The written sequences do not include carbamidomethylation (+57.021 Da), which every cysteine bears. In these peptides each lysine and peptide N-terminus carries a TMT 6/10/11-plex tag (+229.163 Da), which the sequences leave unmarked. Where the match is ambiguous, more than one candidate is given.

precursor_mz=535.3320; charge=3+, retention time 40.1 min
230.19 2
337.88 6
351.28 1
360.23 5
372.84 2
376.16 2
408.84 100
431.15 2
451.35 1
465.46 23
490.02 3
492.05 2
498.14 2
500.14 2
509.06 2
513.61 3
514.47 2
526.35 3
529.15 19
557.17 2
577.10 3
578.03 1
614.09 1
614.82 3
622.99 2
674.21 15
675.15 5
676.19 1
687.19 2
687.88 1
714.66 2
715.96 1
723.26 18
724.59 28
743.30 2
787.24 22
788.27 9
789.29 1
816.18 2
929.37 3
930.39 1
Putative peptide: KGGDLPSNK selected as M+1
ID confidence: good
Next best: none close
Modified residues: only the fixed ones | Chemical formula: C62[13C]12H126N15[15N]3O20 | Theoretical neutral mass: 1601.9709 Da | Matched intensity: 70% | Neutral mass: 1602.974 Da (M+1 peak) | Residues the ladder does not order: G2-D4, N8-K9
Assignments: [(337.88, "y4++"), (408.84, "b4++"), (465.46, "b5++"), (490.02, "y2"), (509.06, "y8++"), (513.61, "b6++"), (529.15, "precursor-H2O+++"), (577.10, "y3"), (578.03, "y3 13C"), (674.21, "y4"), (675.15, "y4 13C"), (787.24, "y5"), (788.27, "y5 13C"), (929.37, "b5"), (930.39, "b5 13C")]

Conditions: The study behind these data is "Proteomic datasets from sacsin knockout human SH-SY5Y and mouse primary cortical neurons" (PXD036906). Material from Mus musculus was analysed. Protease: trypsin. The method of fragmentation was CID. The fragment scans are low resolution (about ±0.5 m/z).